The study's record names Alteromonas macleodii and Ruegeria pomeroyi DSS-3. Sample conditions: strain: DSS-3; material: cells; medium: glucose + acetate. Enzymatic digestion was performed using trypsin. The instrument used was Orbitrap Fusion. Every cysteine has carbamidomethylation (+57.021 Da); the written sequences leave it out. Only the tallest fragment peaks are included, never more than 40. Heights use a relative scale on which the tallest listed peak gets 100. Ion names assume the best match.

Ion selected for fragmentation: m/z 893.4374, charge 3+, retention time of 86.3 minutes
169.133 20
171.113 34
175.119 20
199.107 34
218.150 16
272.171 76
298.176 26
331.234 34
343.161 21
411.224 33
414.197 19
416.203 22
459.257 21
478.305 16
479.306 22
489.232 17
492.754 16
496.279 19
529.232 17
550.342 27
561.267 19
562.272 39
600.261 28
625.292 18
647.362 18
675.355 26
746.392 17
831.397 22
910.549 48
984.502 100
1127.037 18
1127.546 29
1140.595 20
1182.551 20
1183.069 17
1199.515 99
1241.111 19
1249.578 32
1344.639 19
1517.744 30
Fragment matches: 171.11 -> a2, 199.11 -> b2, 298.18 -> b3, 343.16 -> int VNE, 414.20 -> int AVNE, 489.23 -> int PLYD, 492.75 -> y8^2+, 496.28 -> y4, 984.50 -> y8, 1127.04 -> y21^2+, 1127.55 -> y21^2+ isotope, 1140.60 -> y10, 1182.55 -> y22-NH3^2+
Sequences that fit:
- TPVQGDDGRQAVNEAGVPLYDTTFK, strong
Calculated monoisotopic mass: 2677.2984 Da; Cleavages seen: 6 of 24; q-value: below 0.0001; Organism: Ruegeria pomeroyi; Neutral mass: 2677.290 Da; Order not shown by the fragments: T1-P2, G5-A15, G16-V17, P18-D21, T22-K25